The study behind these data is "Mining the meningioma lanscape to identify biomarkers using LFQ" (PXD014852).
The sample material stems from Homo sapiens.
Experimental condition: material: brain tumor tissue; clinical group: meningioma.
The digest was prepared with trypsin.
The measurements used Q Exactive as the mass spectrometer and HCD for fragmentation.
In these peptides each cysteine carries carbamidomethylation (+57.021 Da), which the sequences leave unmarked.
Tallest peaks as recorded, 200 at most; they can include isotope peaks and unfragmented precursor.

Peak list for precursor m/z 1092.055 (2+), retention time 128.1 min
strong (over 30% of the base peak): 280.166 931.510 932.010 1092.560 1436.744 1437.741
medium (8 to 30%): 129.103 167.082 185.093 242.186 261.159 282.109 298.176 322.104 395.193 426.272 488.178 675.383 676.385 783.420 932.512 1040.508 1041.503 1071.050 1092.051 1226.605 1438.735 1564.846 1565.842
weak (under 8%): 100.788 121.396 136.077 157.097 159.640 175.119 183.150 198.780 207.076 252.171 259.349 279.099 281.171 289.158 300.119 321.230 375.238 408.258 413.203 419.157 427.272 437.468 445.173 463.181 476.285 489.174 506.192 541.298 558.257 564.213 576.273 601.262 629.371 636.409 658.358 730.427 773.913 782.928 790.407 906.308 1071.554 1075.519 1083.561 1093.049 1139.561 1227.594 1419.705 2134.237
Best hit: (carb)-YDPSLKPLSVSYDQATSLR 90%
Mods: carbamylation on the N-terminus
Matched intensity: 77%
Bond coverage: 14 of 18
Observed mass: 2182.095 Da
Order not shown by the fragments: P7-L8, S11-Y12, Q14-A15, S17-L18
Ion assignments: immonium Y = 136.077, internal PS-CO = 157.097, internal PS-H2O = 167.082, y1 = 175.119, internal PS = 185.093, b1 = 207.076, internal LK = 242.186, internal YD = 279.099, internal PSL-H2O = 280.166, internal PSL-H2O M+1 = 281.171, internal DPS-H2O = 282.109, internal PSL = 298.176, internal DPS = 300.119, b2 = 322.104, y3 = 375.238, internal DPSL = 413.203, b3 = 419.157, internal PSLK = 426.272, internal PSLK M+1 = 427.272, y4 = 476.285, b4-H2O = 488.178, b4 = 506.192, b5-H2O = 601.262, internal PSLKPL = 636.409, y6-NH3 = 658.358, y6 = 675.383, y6 M+1 = 676.385, y14-H2O(2+) = 773.913, y14(2+) = 782.928, y7 = 790.407, y17(2+) = 931.510, y17(2+) M+1 = 932.010, y17(2+) M+2 = 932.512, y9 = 1040.508, y9 M+1 = 1041.503, prec-NH3(2+) = 1083.561, prec(2+) = 1092.051, y10 = 1139.561, y11 = 1226.605, y13-NH3 = 1419.705, y13 = 1436.744, y13 M+1 = 1437.741, y13 M+2 = 1438.735, y14 = 1564.846, y14 M+1 = 1565.842